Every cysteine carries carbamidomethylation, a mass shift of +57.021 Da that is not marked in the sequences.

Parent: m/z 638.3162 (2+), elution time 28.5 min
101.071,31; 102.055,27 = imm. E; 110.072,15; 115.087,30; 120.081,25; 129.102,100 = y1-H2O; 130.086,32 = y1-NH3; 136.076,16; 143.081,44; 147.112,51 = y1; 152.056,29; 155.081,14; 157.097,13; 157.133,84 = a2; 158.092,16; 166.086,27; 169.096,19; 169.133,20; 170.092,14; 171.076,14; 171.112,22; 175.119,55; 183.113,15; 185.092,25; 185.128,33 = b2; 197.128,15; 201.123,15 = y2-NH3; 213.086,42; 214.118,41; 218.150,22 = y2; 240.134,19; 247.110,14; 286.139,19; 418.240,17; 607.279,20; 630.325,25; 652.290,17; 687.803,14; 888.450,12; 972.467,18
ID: ALEGDEKWEAK
Reliability: 0.90
Modifications: none; Monoisotopic mass: 1274.6143 Da; Mass error: +2.8 ppm; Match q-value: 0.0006; Precursor neutral mass: 1274.618 Da

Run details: Digestion enzyme: trypsin. MS used: Q Exactive.